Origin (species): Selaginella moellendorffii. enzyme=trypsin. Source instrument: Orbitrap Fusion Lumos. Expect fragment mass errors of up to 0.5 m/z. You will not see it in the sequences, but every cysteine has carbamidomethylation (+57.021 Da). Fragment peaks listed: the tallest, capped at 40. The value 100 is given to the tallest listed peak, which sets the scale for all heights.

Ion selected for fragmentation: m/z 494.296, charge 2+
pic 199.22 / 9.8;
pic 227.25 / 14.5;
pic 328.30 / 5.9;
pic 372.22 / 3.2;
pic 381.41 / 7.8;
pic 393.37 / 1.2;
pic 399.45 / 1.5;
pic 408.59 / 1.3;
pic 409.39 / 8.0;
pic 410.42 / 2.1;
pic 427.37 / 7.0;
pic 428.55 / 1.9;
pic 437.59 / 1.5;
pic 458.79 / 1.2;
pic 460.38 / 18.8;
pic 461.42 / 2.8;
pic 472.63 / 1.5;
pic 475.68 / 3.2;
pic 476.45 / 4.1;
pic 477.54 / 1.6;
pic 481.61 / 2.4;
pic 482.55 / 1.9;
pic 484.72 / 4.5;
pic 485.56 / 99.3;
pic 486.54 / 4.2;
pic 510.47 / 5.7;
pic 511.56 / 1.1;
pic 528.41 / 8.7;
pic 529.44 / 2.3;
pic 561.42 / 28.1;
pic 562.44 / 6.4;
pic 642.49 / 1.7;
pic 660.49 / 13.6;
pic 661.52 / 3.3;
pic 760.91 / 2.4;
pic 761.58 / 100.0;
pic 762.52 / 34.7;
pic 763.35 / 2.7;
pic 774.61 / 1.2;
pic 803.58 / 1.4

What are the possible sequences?
1) LITVTPSTR (very strong)

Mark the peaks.
| m/z | ion |
|---|---|
| 199.22 | a2 |
| 227.25 | b2 |
| 328.30 | b3 |
| 381.41 | y7++ |
| 409.39 | b4-H2O |
| 410.42 | b4-H2O M+1 |
| 427.37 | b4 |
| 428.55 | b4 M+1 |
| 460.38 | y4 |
| 461.42 | y4 M+1 |
| 485.56 | parent-H2O++ |
| 510.47 | b5-H2O |
| 511.56 | b5-H2O M+1 |
| 528.41 | b5 |
| 529.44 | b5 M+1 |
| 561.42 | y5 |
| 562.44 | y5 M+1 |
| 660.49 | y6 |
| 661.52 | y6 M+1 |
| 761.58 | y7 |
| 762.52 | y7 M+1 |

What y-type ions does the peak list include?
y4, y5, y6 and y7.

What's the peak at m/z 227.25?
You are looking at b2 at m/z 227.25, which corresponds to the first 2 residues (LI), charge 1+.